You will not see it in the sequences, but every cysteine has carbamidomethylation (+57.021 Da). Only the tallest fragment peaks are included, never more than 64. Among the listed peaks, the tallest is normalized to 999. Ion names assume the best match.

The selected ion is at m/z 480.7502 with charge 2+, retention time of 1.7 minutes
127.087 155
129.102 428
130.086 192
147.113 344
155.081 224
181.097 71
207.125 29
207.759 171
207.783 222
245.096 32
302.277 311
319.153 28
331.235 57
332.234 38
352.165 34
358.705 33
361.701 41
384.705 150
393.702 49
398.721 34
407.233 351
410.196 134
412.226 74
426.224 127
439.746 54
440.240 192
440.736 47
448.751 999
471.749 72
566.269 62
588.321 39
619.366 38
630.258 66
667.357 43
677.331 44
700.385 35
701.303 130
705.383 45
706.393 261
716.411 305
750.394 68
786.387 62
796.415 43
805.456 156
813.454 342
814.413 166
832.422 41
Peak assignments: 147.113 y1+ | 331.235 y3+ | 716.411 y7+ | 358.705 y7++ | 813.454 y8+ | 407.233 y8++ | 245.096 b2+ | 630.258 b6+ | 701.303 b7+ | 129.102 y1-H2O+ | 130.086 y1-NH3+ | 398.721 y8-NH3++ | 181.097 b2-CH4SO+ | 566.269 b6-CH4SO+ | 750.394 b8-CH4SO+ | 448.751 precursor-CH4SO++ | 471.749 precursor-H2O++
Sequence: M[Oxidation]PGGRDALK, probability 99%
Matched intensity: 54%
Bonds covered: 5 of 8
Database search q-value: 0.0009
Species: Homo sapiens
Order not shown by the fragments: G3-D6

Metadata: The sample was prepared from Homo sapiens. Experimental condition: material: sural nerve. The proteins were cleaved with trypsin. MS instrument: Q Exactive HF | fragmentation: HCD.